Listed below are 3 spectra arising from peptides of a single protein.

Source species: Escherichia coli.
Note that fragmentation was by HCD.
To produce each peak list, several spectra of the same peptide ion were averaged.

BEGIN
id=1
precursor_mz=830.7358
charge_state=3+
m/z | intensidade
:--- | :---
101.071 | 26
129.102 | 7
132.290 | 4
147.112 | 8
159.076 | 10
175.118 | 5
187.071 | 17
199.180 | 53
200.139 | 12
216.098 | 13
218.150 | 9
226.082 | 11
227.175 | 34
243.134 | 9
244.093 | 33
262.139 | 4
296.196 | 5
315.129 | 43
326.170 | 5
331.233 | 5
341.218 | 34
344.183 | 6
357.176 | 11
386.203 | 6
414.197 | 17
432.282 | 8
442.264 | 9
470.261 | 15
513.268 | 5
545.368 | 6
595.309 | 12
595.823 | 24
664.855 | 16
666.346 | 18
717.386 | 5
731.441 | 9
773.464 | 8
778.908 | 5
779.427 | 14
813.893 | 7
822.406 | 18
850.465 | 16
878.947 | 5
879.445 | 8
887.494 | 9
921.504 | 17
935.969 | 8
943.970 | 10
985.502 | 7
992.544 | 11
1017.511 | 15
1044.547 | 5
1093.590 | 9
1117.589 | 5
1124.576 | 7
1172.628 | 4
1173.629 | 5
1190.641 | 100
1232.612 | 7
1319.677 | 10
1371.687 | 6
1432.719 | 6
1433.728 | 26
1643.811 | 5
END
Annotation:
101.071 → immonium Q
129.102 → y1-H2O
147.112 → y1
159.076 → a2
187.071 → b2
200.139 → y2-H2O
218.150 → y2
315.129 → b3
331.233 → y3
386.203 → a4
414.197 → b4
432.282 → y4
513.268 → b5
545.368 → y5
731.441 → y6
1173.629 → y10
1371.687 → y12-CH4SO
Candidate: GEQVVNIGS(+43.01)QDM(+15.99)NDNVWLTLAK
Confidence in the match: 99%

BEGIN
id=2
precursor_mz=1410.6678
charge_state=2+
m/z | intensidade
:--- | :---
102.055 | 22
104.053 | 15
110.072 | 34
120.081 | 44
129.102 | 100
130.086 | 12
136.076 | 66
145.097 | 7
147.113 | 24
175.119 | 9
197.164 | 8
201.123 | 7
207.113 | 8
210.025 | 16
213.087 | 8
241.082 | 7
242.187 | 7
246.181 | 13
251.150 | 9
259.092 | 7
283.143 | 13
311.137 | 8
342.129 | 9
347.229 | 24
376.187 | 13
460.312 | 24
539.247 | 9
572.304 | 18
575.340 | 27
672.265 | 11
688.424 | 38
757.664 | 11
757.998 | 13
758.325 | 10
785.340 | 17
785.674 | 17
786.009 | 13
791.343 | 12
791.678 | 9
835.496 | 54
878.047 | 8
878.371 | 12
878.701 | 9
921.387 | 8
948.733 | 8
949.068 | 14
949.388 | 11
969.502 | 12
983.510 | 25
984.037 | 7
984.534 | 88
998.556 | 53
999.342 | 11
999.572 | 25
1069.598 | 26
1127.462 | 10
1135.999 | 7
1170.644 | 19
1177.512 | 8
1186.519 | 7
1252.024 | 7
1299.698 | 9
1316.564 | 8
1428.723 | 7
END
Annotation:
102.055 → immonium E
104.053 → immonium M
110.072 → immonium H
120.081 → immonium F
129.102 → y1-H2O
130.086 → y1-NH3
136.076 → immonium Y
147.113 → y1
201.123 → internal TV
241.082 → internal EE-H2O
246.181 → y2
259.092 → internal EE
283.143 → internal YF-CO
311.137 → internal YF
347.229 → y3
376.187 → internal FLD
460.312 → y4
539.247 → internal YFLD
575.340 → y5
688.424 → y6
835.496 → y7
998.556 → y8
999.572 → y8 13C
1069.598 → y9
1170.644 → y10
1428.723 → y12
Candidate: TDGFVITHGTDTM(+15.99)EETAYFLDLTVK
Confidence in the match: 95%

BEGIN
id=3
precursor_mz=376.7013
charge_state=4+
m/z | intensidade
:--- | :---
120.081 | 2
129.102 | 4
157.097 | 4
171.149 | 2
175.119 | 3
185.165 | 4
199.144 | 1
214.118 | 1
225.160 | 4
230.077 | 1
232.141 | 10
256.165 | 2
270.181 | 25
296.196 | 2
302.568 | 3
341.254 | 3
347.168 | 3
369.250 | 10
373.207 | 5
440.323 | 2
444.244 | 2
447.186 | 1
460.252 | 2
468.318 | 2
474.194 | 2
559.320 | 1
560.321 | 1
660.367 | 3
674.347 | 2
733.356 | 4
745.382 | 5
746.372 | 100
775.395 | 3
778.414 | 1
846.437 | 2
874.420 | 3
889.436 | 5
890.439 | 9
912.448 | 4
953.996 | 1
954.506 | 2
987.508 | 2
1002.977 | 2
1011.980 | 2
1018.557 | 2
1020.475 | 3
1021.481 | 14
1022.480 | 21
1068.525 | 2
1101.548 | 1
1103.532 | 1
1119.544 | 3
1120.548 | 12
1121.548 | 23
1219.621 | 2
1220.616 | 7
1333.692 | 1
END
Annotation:
129.102 → a2
157.097 → b2
175.119 → y1
232.141 → y2
270.181 → b3
341.254 → a4
347.168 → y3
369.250 → b4
440.323 → a5
460.252 → y4
468.318 → b5
559.320 → y5
660.367 → y6
674.347 → y12++
775.395 → y7
889.436 → y8
Candidate: GVLVVM(+15.99)NDTVLDGR
Confidence in the match: 99%

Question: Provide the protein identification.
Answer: L-asparaginase 2 (ansB, P00805).

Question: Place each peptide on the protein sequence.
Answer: GEQVVNIGSQDMNDNVWLTLAK (72-93), TDGFVITHGTDTMEETAYFLDLTVK (102-126), GVLVVMNDTVLDGR (167-180).

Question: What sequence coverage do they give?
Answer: Covered residues: 61/348 (18%).